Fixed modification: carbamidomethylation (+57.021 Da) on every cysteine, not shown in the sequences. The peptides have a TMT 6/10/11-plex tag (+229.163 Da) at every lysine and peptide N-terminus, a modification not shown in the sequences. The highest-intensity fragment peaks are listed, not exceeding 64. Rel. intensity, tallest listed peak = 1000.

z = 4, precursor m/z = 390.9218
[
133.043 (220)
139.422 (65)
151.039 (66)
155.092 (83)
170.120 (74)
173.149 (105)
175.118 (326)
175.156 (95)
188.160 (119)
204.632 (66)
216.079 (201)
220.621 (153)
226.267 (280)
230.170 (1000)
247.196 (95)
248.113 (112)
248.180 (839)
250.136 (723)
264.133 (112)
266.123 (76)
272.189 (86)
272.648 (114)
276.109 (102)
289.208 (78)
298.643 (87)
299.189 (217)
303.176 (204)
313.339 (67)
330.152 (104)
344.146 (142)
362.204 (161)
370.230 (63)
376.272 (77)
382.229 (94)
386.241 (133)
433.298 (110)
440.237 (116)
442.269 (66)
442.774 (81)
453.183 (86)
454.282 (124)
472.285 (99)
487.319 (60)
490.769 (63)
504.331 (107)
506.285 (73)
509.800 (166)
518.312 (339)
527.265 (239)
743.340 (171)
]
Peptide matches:
1. CHCMSESHQR (0.99)
Mods: only the fixed ones | Mass error: -0.9 ppm | Matched intensity: 35% | Source protein: DNA/RNA-binding protein KIN17 (KIN, O60870) | Protein's organism: Homo sapiens | Precursor neutral mass: 1559.658 Da | Residues whose order the peaks leave open: C1-H2, E6-S7
Fragment matches: {"133.043": "imm(C(cam))", "175.118": "y1", "220.621": "y3++", "230.170": "intact tag", "264.133": "b2++", "303.176": "y2", "344.146": "b3++", "362.204": "a1", "440.237": "y3", "453.183": "b5++", "527.265": "b2", "743.340": "y6"}

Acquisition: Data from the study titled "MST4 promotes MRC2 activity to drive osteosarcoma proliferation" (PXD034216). Derived from Homo sapiens. Sample conditions: strain: SaOS-2; material: osteosarcoma cells; tmt mix: MST4 overexpression and empty vector control, three replicates each. Digestion was done with trypsin. The mass spectrometer used was Orbitrap Fusion, with HCD as the fragmentation method.